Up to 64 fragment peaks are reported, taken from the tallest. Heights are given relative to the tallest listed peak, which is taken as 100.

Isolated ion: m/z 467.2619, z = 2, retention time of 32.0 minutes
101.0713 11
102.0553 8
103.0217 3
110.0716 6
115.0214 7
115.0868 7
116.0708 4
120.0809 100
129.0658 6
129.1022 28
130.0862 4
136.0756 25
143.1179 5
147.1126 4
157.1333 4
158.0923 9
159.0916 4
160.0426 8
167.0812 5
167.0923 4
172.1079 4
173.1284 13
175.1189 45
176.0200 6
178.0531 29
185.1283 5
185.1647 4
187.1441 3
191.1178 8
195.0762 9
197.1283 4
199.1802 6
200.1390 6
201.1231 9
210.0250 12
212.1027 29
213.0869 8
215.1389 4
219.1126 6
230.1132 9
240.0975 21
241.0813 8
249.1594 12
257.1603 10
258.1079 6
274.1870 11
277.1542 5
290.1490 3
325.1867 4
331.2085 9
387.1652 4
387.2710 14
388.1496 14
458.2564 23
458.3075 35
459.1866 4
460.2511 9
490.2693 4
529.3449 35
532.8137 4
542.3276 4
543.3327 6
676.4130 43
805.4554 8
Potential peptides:
  QEFAALVR (0.99)
Modifications: none
Molecular formula: C42H68N12O12
Precursor mass error: +1.4 ppm
Matched intensity: 58%
Precursor neutral mass: 932.509 Da
Stretches of unproven order: none
Assignments: y1 175.1189, y2 274.1870, y3 387.2710, y4 458.3075, y5 529.3449, y6 676.4130, y7 805.4554, b2 258.1079, y1-17 158.0923, y2-17 257.1603, b2-18 240.0975, b2-17 241.0813, b3-18 387.1652, b3-17 388.1496, b4-17 459.1866, a1 101.0713, a2 230.1132, parent-18(2+) 458.2564, internal-AL-28 157.1333, internal-AL 185.1283, internal-FA-28 191.1178, internal-FA 219.1126, internal-FAA 290.1490, imm(E) 102.0553, imm(F) 120.0809

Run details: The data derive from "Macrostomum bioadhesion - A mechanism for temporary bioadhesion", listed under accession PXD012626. The origin of the sample is Macrostomum lignano. Footprint, tail tissue or PNA pull-down proteins reduced (DTT), alkylated (iodoacetamide), digested with trypsin, chymotrypsin, V8, LysC or LysN, ZipTip C18 cleanup; nano-HPLC C18 column coupled to Q Exactive. Experimental condition: strain: DV1; material: adhesive footprints. Peptides were generated by digestion with trypsin. How were the spectra acquired? On Q Exactive, using HCD.